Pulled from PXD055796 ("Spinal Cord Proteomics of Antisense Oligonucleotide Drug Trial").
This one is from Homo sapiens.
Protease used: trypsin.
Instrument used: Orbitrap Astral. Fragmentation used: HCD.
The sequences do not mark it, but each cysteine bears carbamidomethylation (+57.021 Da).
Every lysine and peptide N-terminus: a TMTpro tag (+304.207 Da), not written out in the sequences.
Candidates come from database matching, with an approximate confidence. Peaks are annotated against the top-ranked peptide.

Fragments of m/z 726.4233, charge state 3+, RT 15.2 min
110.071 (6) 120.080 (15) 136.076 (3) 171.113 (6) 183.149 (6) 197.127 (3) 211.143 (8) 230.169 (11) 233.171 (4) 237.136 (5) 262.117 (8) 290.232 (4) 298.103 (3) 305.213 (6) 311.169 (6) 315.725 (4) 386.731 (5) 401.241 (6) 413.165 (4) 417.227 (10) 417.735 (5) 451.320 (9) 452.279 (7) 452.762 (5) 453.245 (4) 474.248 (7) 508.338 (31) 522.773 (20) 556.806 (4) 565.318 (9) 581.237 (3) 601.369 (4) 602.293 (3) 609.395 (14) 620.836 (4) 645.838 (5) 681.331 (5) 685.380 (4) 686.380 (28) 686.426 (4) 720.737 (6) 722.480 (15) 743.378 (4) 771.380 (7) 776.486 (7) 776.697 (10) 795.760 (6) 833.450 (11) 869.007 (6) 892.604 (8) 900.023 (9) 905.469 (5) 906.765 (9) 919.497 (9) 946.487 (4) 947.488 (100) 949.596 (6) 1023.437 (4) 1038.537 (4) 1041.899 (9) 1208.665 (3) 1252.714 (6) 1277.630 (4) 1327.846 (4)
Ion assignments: 451.32 (y1) | 508.34 (y2) | 609.40 (y3) | 722.48 (y4) | 949.60 (y7) | 452.28 (b1) | 686.38 (b3) | 833.45 (b4) | 947.49 (b5) | 919.50 (a5) | 720.74 (p-17^3) | 171.11 (int. GL) | 183.15 (int. PL-28) | 211.14 (int. PL) | 262.12 (int. FN) | 120.08 (imm. F) | 136.08 (imm. Y) | 305.21 (tag ion)
Interpretation: FYAFNPLAGGLLTGK
Confidence in the match: 0.99
Not ruled out: n/a
Modifications: only the fixed ones | Calculated mass: 2176.2542 Da | Mass error: -2.8 ppm | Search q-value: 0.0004 | Protein match: Aldo-keto reductase family 7 member A3 (AKR7A3, O95154) | Measured neutral mass: 2176.248 Da | Residues whose order the peaks leave open: Y2-A3, P6-A8, G9-L11